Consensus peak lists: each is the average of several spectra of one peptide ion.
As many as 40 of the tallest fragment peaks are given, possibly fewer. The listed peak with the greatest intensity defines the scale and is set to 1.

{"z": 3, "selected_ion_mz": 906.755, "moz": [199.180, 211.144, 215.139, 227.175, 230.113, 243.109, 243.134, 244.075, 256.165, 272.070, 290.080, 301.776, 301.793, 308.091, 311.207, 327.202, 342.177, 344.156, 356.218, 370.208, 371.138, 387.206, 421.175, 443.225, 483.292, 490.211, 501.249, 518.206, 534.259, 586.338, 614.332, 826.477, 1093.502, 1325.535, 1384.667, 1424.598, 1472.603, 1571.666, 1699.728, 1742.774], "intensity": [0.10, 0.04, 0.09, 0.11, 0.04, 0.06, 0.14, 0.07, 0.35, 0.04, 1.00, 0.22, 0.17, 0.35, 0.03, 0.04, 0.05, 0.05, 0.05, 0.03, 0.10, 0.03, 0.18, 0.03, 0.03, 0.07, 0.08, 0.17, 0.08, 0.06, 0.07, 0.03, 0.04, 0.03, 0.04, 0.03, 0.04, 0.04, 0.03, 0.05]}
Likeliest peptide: ALAMGGIFGGEHSGVNDETQNVLLEC[Carbamidomethyl]
Confidence in the match: probable
Close rivals: none in contention
Chemical formula: C114H180N32O41S2; Share of listed intensity explained: 71%; Cleavages seen: 9 of 25; Protein match: Phenylalanine--tRNA ligase beta subunit (pheT, P07395)
Ions assigned: 308.091 y2, 421.175 y3, 534.259 y4, 256.165 b3, 387.206 b4, 501.249 b6, 614.332 b7, 1384.667 b15, 1742.774 b18, 290.080 y2-18, 586.338 a7, 199.180 LL-28 internal, 215.139 LE-28 internal, 227.175 LL internal, 230.113 TQ internal, 243.109 QN internal, 243.134 LE internal, 327.202 NVL internal, 342.177 QNV internal, 344.156 TQN internal, 356.218 LLE internal, 443.225 TQNV internal

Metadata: The sample was obtained from Escherichia coli. Fragmentation mode: HCD.